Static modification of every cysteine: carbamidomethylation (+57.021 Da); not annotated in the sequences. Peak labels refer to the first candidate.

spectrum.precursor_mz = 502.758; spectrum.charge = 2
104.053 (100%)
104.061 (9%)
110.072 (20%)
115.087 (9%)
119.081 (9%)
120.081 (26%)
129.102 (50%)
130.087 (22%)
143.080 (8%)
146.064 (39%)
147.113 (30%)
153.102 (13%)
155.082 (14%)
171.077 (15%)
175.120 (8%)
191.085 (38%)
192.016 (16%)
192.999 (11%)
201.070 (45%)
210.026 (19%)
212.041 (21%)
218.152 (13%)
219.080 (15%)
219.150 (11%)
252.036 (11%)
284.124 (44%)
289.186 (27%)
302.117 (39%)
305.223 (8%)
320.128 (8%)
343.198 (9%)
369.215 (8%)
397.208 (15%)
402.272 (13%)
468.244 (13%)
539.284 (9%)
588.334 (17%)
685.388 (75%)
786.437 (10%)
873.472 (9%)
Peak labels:
147.113	y1+
218.152	y2+
289.186	y3+
402.272	y4+
588.334	y6+
685.388	y7+
343.198	y7++
786.437	y8+
873.472	y9+
219.080	b2+
320.128	b3+
129.102	y1-H2O+
130.087	y1-NH3+
201.070	b2-H2O+
302.117	b3-H2O+
191.085	a2+
115.087	internal-AA-CO
143.080	internal-AA
155.082	internal-PG
284.124	internal-PGE
397.208	internal-PGEI
468.244	internal-PGEIA
539.284	internal-PGEIAA
104.053	imm M
Rank 1: MSTPGEIAAK (very high, 99%)
Modifications: none
Calculated mass: 1003.5008 Da
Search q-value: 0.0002
Protein: Small ribosomal subunit protein uS5 (rpsE, Q0K636)
Position in protein: 153-162
Order not fixed by the main ion series: G5-E6

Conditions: Sample: Cupriavidus necator H16. The protease here was trypsin. The experiment used Q Exactive HF as its mass spectrometer. Charge deconvolution was applied to those fragments whose charge was readable.